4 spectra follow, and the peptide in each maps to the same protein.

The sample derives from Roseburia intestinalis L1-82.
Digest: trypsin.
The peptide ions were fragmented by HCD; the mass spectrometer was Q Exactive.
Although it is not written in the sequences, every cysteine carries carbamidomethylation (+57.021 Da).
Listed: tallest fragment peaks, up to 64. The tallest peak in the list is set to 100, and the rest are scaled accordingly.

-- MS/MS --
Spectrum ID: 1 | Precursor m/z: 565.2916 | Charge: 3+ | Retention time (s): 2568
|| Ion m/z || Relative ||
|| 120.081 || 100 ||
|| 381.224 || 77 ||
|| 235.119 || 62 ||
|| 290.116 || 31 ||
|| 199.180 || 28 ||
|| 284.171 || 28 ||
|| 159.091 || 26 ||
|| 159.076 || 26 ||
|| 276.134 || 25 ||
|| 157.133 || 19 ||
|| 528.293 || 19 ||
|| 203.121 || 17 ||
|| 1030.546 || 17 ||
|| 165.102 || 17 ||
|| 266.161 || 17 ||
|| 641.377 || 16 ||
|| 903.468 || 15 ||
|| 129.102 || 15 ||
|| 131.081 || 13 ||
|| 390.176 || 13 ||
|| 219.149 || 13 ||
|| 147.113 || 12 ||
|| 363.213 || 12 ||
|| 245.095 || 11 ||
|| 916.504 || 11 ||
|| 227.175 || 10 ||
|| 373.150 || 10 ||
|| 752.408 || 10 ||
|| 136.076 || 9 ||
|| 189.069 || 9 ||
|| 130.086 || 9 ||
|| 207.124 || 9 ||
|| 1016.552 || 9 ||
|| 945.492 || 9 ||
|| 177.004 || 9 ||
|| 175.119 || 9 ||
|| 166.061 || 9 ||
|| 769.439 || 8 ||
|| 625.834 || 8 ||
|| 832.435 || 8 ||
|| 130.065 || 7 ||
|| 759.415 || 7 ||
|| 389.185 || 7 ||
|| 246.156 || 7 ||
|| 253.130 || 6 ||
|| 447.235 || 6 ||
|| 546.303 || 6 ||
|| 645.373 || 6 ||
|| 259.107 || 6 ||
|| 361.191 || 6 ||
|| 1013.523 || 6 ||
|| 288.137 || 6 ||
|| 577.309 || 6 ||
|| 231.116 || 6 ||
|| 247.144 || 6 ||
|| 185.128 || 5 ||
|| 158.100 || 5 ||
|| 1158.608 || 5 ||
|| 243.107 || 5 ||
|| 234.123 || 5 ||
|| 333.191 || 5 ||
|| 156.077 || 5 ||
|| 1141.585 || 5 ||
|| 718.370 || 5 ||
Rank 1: TGMVFQNFQLFPHK
Chance of being right: 99%
Competing matches: none found
Fragment assignments:
120.081,immonium F
129.102,y1-H2O
130.086,y1-NH3
131.081,a2
147.113,y1
159.076,b2
189.069,internal GM
203.121,internal MV-CO
207.124,internal PH-CO
219.149,internal VF-CO
231.116,internal MV
235.119,internal PH
243.107,internal QN
247.144,internal VF
266.161,y2-H2O
276.134,internal FQ
284.171,y2
288.137,internal GMV
290.116,b3
361.191,a4
363.213,y3-H2O
381.224,y3
389.185,b4
390.176,internal FQN
528.293,y4
641.377,y5
752.408,y6-NH3
769.439,y6
916.504,y7
1013.523,y8-NH3
1030.546,y8
1141.585,y9-NH3
1158.608,y9

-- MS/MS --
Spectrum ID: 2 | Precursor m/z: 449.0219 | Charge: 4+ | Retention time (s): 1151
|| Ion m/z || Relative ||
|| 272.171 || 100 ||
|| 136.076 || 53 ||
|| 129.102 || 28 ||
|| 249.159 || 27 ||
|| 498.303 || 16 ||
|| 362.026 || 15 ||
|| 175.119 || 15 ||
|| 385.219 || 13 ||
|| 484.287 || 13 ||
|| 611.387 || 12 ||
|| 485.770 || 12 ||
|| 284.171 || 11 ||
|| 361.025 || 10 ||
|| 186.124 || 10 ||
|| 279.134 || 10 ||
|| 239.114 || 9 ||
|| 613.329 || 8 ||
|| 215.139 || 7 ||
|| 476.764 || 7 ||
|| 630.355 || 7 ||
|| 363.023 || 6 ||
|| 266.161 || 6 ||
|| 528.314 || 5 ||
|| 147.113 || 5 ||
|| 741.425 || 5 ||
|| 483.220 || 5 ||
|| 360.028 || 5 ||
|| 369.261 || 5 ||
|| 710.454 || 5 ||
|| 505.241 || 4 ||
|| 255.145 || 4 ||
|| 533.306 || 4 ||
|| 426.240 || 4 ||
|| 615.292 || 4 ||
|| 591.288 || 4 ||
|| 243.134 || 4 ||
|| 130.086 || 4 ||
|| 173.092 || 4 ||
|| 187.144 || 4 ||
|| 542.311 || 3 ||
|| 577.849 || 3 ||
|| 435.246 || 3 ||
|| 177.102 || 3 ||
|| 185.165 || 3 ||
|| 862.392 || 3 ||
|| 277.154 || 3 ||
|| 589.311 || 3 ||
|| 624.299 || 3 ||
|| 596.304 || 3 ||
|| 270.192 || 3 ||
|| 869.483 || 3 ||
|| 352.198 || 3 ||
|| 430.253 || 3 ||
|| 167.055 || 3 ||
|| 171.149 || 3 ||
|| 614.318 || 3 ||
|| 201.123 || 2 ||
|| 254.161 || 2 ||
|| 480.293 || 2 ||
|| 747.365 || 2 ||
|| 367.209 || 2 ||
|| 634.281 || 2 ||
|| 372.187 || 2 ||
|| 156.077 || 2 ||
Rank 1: RLVDEKQTIVIITHK
Chance of being right: 99%
Competing matches: none found
Fragment assignments:
129.102,y1-H2O
130.086,y1-NH3
147.113,y1
266.161,y2-H2O
270.192,b2
284.171,y2
352.198,internal ITH
367.209,y3-H2O
369.261,b3
385.219,y3
426.240,b7-H2O^2
435.246,b7^2
476.764,b8-H2O^2
480.293,y4-H2O
484.287,b4
485.770,b8^2
498.303,y4
533.306,b9-H2O^2
542.311,b9^2
596.304,b5-NH3
611.387,y5
613.329,b5
710.454,y6
741.425,b6
869.483,b7

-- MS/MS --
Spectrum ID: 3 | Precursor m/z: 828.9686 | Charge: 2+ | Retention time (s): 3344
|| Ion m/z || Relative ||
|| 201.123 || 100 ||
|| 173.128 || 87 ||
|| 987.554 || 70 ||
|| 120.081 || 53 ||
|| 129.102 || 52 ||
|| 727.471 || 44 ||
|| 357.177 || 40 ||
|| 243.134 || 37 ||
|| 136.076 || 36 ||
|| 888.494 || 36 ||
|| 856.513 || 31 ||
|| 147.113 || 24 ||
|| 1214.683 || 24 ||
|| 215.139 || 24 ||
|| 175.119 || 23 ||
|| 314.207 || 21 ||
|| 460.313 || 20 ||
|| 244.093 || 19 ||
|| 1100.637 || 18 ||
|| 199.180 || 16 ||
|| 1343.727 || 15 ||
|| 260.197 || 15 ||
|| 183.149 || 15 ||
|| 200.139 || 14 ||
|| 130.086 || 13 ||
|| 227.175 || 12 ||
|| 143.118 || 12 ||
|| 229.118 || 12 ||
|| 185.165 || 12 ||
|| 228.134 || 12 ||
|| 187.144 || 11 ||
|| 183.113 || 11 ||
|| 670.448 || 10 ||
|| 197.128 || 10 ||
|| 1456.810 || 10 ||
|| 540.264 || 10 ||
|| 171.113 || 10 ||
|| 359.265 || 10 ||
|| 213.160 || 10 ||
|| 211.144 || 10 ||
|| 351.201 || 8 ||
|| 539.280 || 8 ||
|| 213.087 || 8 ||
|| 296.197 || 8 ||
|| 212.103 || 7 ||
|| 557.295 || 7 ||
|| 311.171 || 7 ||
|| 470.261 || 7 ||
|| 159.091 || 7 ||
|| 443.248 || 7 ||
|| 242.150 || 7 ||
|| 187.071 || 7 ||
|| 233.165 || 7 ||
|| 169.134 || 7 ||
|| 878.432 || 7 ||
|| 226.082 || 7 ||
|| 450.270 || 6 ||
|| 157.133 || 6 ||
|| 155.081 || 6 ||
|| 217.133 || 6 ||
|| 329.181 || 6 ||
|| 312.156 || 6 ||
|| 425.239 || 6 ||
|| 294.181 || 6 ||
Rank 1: TVLENIMEGPITVLK
Chance of being right: 99%
Competing matches: none found
Fragment assignments:
129.102,y1-H2O
130.086,y1-NH3
147.113,y1
155.081,internal GP
173.128,a2
183.113,b2-H2O
183.149,internal PI-CO
185.165,internal VL-CO
187.071,internal EG
187.144,internal IT-CO
197.128,internal IT-H2O
200.139,internal NI-CO
201.123,b2
211.144,internal PI
213.160,internal VL
215.139,internal IT
226.082,internal EN-H2O
228.134,internal NI
243.134,internal LE
244.093,internal EN
260.197,y2
296.197,b3-H2O
314.207,b3
357.177,internal LEN
359.265,y3
425.239,b4-H2O
443.248,b4
460.313,y4
470.261,internal LENI
539.280,b5-H2O
540.264,b5-NH3
557.295,b5
670.448,y6
727.471,y7
856.513,y8
987.554,y9
1100.637,y10
1214.683,y11
1343.727,y12
1456.810,y13

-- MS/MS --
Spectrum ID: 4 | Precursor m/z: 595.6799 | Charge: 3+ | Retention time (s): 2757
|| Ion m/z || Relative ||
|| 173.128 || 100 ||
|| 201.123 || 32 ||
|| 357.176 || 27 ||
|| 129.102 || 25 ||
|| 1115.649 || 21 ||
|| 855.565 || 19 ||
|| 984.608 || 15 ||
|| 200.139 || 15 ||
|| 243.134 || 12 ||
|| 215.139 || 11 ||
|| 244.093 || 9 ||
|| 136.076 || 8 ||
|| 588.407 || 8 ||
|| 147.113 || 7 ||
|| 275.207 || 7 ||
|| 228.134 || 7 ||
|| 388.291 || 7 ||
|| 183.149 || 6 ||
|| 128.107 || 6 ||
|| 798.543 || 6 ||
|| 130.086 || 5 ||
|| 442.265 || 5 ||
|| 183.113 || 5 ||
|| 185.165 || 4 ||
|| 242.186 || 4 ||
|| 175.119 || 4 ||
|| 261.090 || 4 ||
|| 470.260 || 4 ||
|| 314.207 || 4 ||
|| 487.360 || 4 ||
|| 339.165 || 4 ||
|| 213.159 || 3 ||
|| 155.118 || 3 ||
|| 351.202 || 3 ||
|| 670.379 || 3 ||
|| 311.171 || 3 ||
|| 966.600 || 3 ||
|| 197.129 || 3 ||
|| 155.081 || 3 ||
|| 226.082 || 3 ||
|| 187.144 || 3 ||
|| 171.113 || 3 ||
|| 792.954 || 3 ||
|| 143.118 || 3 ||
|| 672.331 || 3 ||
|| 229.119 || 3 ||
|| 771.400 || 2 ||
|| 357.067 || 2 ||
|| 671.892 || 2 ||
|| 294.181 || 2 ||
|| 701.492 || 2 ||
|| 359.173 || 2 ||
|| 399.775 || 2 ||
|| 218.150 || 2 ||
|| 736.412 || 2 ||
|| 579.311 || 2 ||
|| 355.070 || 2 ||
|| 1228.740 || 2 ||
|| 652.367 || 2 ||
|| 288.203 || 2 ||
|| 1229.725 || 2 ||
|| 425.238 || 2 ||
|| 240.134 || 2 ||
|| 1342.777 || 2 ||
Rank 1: TVLENIMEGPITVLKK
Chance of being right: 99%
Competing matches: none found
Fragment assignments:
129.102,y1-H2O
130.086,y1-NH3
147.113,y1
155.081,internal GP
173.128,a2
183.113,b2-H2O
185.165,internal VL-CO
187.144,internal IT-CO
197.129,internal IT-H2O
200.139,internal NI-CO
201.123,b2
213.159,internal VL
215.139,internal IT
226.082,internal EN-H2O
228.134,internal NI
242.186,internal LK
243.134,internal LE
244.093,internal EN
261.090,internal ME
275.207,y2
314.207,b3
339.165,internal LEN-H2O
357.176,internal LEN
359.173,internal NIM
388.291,y3
399.775,y7^2
425.238,b4-H2O
470.260,internal LENI
487.360,y4
588.407,y5
652.367,b6-H2O
670.379,b6
671.892,y12^2
701.492,y6
736.412,y13^2
792.954,y14^2
798.543,y7
855.565,y8
966.600,y9-H2O
984.608,y9
1115.649,y10
1228.740,y11
1342.777,y12

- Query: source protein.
  ABC transporter, ATP-binding protein (tcyC, C7GCP4).

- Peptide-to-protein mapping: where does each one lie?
  TGMVFQNFQLFPHK (87-100), TVLENIMEGPITVLK (101-115), TVLENIMEGPITVLKK (101-116), RLVDEKQTIVIITHK (189-203).

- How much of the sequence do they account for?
  The peptides include 45 of the 247 residues of the protein (18%).